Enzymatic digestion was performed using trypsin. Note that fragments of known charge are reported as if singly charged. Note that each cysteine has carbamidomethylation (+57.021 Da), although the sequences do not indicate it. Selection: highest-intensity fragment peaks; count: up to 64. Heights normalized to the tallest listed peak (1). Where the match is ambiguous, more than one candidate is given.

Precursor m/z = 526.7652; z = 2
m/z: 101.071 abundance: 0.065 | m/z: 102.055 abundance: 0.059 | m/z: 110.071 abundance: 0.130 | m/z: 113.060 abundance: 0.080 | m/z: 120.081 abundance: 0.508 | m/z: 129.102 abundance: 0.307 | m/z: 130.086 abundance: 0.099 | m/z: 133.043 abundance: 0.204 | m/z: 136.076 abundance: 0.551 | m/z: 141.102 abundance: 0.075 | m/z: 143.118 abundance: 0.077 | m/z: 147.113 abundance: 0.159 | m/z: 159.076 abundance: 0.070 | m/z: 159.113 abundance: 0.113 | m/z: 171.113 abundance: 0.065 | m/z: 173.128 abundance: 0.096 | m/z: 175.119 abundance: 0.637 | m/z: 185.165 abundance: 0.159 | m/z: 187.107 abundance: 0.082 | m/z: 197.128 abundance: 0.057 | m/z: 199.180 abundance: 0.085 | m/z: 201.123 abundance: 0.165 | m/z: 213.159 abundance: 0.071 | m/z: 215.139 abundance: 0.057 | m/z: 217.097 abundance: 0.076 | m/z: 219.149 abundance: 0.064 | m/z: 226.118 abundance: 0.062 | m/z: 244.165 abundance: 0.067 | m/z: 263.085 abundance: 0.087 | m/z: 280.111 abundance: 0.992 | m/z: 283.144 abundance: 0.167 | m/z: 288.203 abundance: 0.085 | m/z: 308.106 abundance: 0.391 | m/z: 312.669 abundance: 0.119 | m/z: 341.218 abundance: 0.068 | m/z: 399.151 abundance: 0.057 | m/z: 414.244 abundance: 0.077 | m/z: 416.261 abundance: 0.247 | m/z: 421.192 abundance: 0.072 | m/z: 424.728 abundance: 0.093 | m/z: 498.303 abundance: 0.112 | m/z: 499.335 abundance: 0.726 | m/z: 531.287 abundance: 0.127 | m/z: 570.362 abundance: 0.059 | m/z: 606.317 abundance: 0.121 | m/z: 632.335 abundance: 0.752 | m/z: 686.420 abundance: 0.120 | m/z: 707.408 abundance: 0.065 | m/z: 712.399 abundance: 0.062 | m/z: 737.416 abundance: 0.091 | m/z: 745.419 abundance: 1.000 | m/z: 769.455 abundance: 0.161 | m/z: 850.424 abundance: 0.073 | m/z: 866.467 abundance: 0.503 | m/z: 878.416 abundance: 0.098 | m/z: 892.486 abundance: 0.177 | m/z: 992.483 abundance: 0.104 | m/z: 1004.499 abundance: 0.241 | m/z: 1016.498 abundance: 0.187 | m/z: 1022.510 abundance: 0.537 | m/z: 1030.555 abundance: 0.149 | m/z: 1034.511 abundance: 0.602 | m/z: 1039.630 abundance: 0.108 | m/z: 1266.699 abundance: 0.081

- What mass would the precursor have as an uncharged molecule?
  1051.516 Da, which is the difference m/z − 1.00728 multiplied by 2.

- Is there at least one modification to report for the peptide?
  The answer is no.

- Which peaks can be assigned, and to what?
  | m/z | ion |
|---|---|
| 101.071 | Q immonium |
| 120.081 | F immonium |
| 133.043 | a1 |
| 175.119 | y1 |
| 197.128 | internal IT-H2O |
| 215.139 | internal IT |
| 280.111 | a2 |
| 308.106 | b2 |
| 416.261 | y3 |
| 421.192 | b3 |
| 531.287 | y4 |
| 632.335 | y5 |
| 745.419 | y6 |
| 892.486 | y7 |

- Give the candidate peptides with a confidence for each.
  CFITDIQR [high, 99%]

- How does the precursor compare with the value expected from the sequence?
  The error is +3.6 ppm relative to the theoretical m/z of 526.7633.